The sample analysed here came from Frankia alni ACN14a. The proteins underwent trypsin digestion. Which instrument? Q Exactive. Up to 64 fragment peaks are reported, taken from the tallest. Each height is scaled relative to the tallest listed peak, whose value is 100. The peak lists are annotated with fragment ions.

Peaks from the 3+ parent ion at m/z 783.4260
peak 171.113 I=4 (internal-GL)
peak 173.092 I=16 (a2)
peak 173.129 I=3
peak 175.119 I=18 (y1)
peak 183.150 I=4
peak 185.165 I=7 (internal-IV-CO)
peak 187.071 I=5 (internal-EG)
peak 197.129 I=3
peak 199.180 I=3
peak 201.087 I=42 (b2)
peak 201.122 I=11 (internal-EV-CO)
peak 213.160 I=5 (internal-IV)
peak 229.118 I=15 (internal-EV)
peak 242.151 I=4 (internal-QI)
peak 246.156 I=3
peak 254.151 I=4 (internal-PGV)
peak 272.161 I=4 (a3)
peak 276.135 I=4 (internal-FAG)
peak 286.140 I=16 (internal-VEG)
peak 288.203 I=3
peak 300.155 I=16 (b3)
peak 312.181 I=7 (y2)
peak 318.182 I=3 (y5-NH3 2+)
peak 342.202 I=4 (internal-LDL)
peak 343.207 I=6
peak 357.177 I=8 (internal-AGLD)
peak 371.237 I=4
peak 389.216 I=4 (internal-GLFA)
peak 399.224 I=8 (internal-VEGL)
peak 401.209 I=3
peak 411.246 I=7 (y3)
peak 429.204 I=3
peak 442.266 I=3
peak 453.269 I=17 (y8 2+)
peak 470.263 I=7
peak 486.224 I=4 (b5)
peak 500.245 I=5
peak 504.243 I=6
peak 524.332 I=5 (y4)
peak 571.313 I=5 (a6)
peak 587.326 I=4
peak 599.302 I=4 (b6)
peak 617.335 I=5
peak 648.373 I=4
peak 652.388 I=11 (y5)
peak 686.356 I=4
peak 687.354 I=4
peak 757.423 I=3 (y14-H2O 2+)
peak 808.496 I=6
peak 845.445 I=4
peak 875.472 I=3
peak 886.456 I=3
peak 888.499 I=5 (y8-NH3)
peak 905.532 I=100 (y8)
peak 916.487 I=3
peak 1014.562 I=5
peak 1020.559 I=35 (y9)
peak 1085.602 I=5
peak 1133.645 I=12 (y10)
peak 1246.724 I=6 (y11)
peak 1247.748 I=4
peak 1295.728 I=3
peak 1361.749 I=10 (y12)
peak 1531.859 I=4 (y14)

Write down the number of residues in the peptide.
It contains 22 residues.

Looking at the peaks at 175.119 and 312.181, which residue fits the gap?
The difference is 137.062, which corresponds to histidine (H), residue mass 137.059.

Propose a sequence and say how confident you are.
AEVEGLFAGLDLIDPGVQIVHR
Est. probability: 0.99

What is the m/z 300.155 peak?
That's b3 at m/z 300.155, in other words the first 3 residues (AEV), charge 1+.